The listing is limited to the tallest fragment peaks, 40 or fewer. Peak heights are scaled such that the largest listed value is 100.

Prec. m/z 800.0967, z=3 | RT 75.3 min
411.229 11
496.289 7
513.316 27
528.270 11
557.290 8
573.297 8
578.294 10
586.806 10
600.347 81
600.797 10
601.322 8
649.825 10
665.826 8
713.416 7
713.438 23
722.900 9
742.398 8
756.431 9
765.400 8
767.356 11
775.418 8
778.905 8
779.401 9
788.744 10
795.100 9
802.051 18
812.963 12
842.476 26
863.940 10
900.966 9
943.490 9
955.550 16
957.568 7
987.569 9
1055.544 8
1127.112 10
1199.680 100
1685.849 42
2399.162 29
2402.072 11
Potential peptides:
1) ERIDALLDEGSPFLELSPLAGR	90%
Theoretical neutral mass: 2397.2540 Da
Mass error: +5.9 ppm
Measured neutral mass: 2397.268 Da
Residues the ladder does not order: E1-E9, G10-S11, P12-F13, P18-R22
Fragment ions: 496.29 [y5-NH3], 513.32 [y5], 528.27 [b9++], 600.35 [y6], 713.44 [y7], 778.91 [b14++], 779.40 [b14++ isotope], 842.48 [y8], 943.49 [b17++], 955.55 [y9], 1055.54 [b9], 1199.68 [y11], 1685.85 [b15]

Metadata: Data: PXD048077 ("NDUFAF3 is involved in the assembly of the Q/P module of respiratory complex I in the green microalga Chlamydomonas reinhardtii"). Species sampled: Chlamydomonas reinhardtii. Sample conditions: material: purified mitochondria; extract: immunoprecipitation eluate. Proteolytic enzyme: trypsin. The data come from Q Exactive.